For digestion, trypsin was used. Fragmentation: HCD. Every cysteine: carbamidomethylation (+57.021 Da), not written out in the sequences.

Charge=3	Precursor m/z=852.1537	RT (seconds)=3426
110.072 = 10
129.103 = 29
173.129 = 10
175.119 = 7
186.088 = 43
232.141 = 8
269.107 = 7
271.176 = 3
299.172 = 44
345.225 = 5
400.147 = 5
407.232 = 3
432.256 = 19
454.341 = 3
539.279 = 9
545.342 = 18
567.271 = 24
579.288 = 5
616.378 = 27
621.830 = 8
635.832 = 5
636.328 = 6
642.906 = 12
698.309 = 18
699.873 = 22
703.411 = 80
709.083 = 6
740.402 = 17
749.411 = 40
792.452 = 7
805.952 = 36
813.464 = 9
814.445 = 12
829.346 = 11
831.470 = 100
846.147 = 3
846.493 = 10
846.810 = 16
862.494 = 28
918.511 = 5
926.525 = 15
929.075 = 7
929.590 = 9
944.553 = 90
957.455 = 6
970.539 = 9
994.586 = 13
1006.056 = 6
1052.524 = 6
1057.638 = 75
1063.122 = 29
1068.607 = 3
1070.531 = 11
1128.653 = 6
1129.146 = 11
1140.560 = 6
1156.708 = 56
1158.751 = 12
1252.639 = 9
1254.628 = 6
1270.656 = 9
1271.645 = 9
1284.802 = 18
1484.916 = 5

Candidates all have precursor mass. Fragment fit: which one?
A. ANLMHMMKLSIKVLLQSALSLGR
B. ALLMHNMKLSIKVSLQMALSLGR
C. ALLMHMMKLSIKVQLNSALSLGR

Option A.

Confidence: 0.99
Marked peaks:
110.072 → Imm-H
175.119 → y1
186.088 → b2
232.141 → y2
269.107 → internal-MH
271.176 → a3
299.172 → b3
345.225 → y3
400.147 → internal-MHM
407.232 → y8-18(2+)
432.256 → y4
454.341 → internal-IKVL
539.279 → a5
545.342 → y5
567.271 → b5
579.288 → b10(2+)
616.378 → y6
635.832 → b11(2+)
636.328 → b11(2+) iso1
642.906 → y12(2+)
698.309 → b6
699.873 → b12(2+)
703.411 → y7
740.402 → b13-18(2+)
749.411 → b13(2+)
805.952 → b14(2+)
813.464 → y8-18
814.445 → y8-17
829.346 → b7
831.470 → y8
846.147 → precursor-18(3+)
862.494 → b15(2+)
926.525 → b16(2+)
929.075 → y17(2+)
944.553 → y9
957.455 → b8
994.586 → y18(2+)
1052.524 → b9-18
1057.638 → y10
1063.122 → y19(2+)
1070.531 → b9
1128.653 → y20(2+)
1129.146 → y20(2+) iso1
1156.708 → y11
1252.639 → b11-18
1270.656 → b11
1284.802 → y12
1484.916 → y14